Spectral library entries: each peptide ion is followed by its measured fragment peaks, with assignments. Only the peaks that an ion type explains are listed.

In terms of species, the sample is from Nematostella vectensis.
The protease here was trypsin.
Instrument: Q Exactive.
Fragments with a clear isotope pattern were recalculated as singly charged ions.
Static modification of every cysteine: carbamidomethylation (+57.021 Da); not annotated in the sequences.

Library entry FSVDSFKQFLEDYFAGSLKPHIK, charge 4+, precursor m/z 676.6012
2556.309 : 53 [y22]
2538.299 : 11 [y22-H2O]
2469.274 : 52 [y21]
2370.210 : 58 [y20]
2352.196 : 7 [y20-H2O]
2255.194 : 20 [y19]
2168.148 : 6 [y18]
2021.084 : 25 [y17]
1892.990 : 20 [y16]
1874.969 : 18 [y16-H2O]
1764.931 : 23 [y15]
1617.861 : 32 [y14]
1504.778 : 50 [y13]
1486.774 : 13 [y13-H2O]
1375.737 : 37 [y12]
1260.715 : 29 [y11]
1097.646 : 58 [y10]
1086.518 : 6 [b9]
1058.531 : 6 [a9]
950.579 : 100 [y9]
939.460 : 22 [b8]
921.446 : 8 [b8-H2O]
879.541 : 88 [y8]
822.524 : 13 [y7]
735.487 : 11 [y6]
622.407 : 13 [y5]
518.220 : 4 [b5-H2O]
494.309 : 73 [y4]
449.203 : 6 [b4]
408.141 : 5 [internal-EDY]
397.255 : 5 [y3]
358.159 : 7 [internal-LED]
348.203 : 5 [internal-PHI]
316.165 : 13 [b3-H2O]
311.138 : 4 [internal-YF]
302.135 : 9 [internal-SVD]
283.144 : 6 [internal-YF-CO]
276.170 : 5 [internal-FK]
260.197 : 12 [y2]
245.076 : 5 [internal-ED]
243.133 : 4 [internal-LE]
235.108 : 28 [b2]
217.098 : 13 [b2-H2O]
215.138 : 12 [internal-LE-CO]
215.103 : 14 [internal-VD]
207.113 : 53 [a2]
201.123 : 4 [internal-SL]
187.108 : 16 [internal-SV]
Estimated confidence: very strong, 99%

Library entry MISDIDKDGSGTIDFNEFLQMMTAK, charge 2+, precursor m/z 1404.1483
2807.294 : 100 [prec]
2563.173 : 7 [y23]
2545.139 : 1 [y23-H2O]
2476.136 : 2 [y22]
2361.097 : 7 [y21]
2248.021 : 5 [y20]
2132.997 : 12 [y19]
2004.915 : 4 [y18]
1985.887 : 2 [b18]
1889.875 : 10 [y17]
1838.821 : 1 [b17]
1832.840 : 1 [y16]
1745.817 : 5 [y15]
1709.769 : 1 [b16]
1688.782 : 2 [y14]
1595.738 : 1 [b15]
1587.752 : 2 [y13]
1474.671 : 9 [y12]
1448.652 : 8 [b14]
1359.639 : 12 [y11]
1333.630 : 4 [b13]
1315.633 : 1 [b13-H2O]
1220.536 : 1 [b12]
1212.576 : 3 [y10]
1098.524 : 3 [y9]
1062.483 : 3 [b10]
975.446 : 1 [b9]
969.486 : 5 [y8]
919.909 : 1 [b17++]
918.420 : 12 [b8]
900.410 : 2 [b8-H2O]
822.416 : 4 [y7]
803.390 : 2 [b7]
709.336 : 7 [y6]
692.315 : 2 [y6-NH3]
675.305 : 3 [b6]
581.276 : 7 [y5]
560.277 : 2 [b5]
532.279 : 2 [a5]
450.238 : 5 [y4]
447.191 : 7 [b4]
431.178 : 2 [internal-SDID]
319.197 : 4 [y3]
316.150 : 2 [internal-ISD]
245.131 : 3 [b2]
244.129 : 2 [internal-DK]
218.149 : 2 [y2]
217.136 : 3 [a2]
Estimated confidence: very strong, 99%

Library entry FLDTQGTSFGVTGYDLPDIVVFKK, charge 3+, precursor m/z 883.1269
2387.208 : 25 [y22]
2171.139 : 8 [y20]
2154.120 : 11 [y20-NH3]
2043.076 : 30 [y19]
2025.062 : 4 [y19-H2O]
1986.047 : 3 [y18]
1885.001 : 10 [y17]
1797.970 : 3 [y16]
1650.909 : 24 [y15]
1593.891 : 5 [y14]
1494.818 : 55 [y13]
1393.770 : 39 [y12]
1336.751 : 13 [y11]
1185.591 : 4 [y22-NH3++]
1173.690 : 30 [y10]
1153.549 : 4 [b11]
1135.549 : 2 [b11-H2O]
1058.667 : 24 [y9]
1054.485 : 6 [b10]
1036.473 : 6 [b10-H2O]
979.450 : 3 [b9-H2O]
945.577 : 100 [y8]
848.519 : 5 [y7]
832.379 : 3 [b8-H2O]
763.356 : 2 [b7]
745.350 : 4 [b7-H2O]
733.496 : 14 [y6]
671.380 : 3 [internal-PDIVVF]
662.315 : 2 [b6]
620.412 : 12 [y5]
605.294 : 5 [b5]
587.281 : 2 [b5-H2O]
524.310 : 5 [internal-PDIVV]
521.344 : 15 [y4]
477.234 : 7 [b4]
459.224 : 3 [b4-H2O]
437.166 : 14 [internal-TGYD]
425.240 : 6 [internal-PDIV]
422.276 : 16 [y3]
376.187 : 17 [b3]
345.140 : 3 [internal-DTQ]
336.118 : 6 [internal-GYD]
327.129 : 3 [internal-DTQ-H2O]
326.171 : 5 [internal-DLP]
292.129 : 2 [internal-SFG]
287.135 : 2 [internal-TQG]
279.097 : 3 [internal-YD]
276.170 : 6 [internal-FK]
275.208 : 6 [y2]
261.160 : 20 [b2]
233.165 : 49 [a2]
230.113 : 5 [internal-TQ]
229.118 : 3 [internal-LD]
221.092 : 2 [internal-GY]
217.082 : 7 [internal-DT]
213.087 : 6 [internal-PD]
201.124 : 3 [internal-VT]
199.071 : 3 [internal-DT-H2O]
193.097 : 2 [internal-GY-CO]
189.087 : 2 [internal-TS]
Estimated confidence: very strong, 99%

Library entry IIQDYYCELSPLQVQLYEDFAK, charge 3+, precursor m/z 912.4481
1450.751 : 100 [y12]
1240.634 : 25 [y10]
1223.601 : 8 [y10-NH3]
1112.558 : 57 [y9]
1085.468 : 10 [b8]
1013.494 : 59 [y8]
996.479 : 12 [y8-NH3]
995.483 : 10 [y8-H2O]
885.436 : 52 [y7]
796.385 : 11 [b6]
772.351 : 61 [y6]
609.288 : 13 [y5]
480.244 : 14 [y4]
403.163 : 11 [internal-CEL]
339.202 : 53 [internal-PLQ]
298.175 : 7 [internal-LSP]
290.080 : 7 [internal-CE]
228.134 : 8 [internal-QV]
227.176 : 7 [b2]
218.149 : 7 [y2]
211.144 : 12 [internal-PL]
200.141 : 7 [y2-H2O]
199.181 : 31 [a2]
Estimated confidence: very strong, 99%